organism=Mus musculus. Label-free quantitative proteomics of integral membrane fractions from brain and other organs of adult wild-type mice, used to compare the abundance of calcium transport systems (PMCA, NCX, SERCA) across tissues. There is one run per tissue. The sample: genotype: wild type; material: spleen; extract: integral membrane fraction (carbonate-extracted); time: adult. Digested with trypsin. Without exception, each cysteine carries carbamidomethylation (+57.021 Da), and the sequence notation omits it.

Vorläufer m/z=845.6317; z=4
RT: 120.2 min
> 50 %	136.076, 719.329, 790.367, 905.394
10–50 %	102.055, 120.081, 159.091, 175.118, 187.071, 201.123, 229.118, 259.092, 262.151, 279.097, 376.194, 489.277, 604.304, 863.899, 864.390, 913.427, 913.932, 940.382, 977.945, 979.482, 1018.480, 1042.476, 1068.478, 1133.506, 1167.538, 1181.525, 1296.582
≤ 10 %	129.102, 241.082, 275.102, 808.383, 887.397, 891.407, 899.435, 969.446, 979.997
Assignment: SSDFTDRMKVWTSGQVEEYDLDADDINSR (high, 99%)
Elemental formula: C142H215N39O55S | Precursor error: +0.9 ppm | Cleavages seen: 17 of 28 | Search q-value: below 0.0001 | Observed mass: 3378.498 Da | Stretches of unproven order: S1-M8, W11-Q15
Peak assignments:
mz,ion
175.12,y1
262.15,y2
376.19,y3
489.28,y4
604.30,y5
719.33,y6
790.37,y7
905.39,y8
1018.48,y9
1133.51,y10
940.38,b8
1068.48,b9
1167.54,b10
863.90,b15++
913.43,b16++
977.95,b17++
1042.48,b18++
1181.53,b20++
969.45,b17-NH3++
187.07,int DA
201.12,int VE-CO
229.12,int VE
241.08,int EE-H2O
259.09,int EE
279.10,int YD
102.06,immonium E
120.08,immonium F
136.08,immonium Y
159.09,immonium W
913.93,b16++ 13C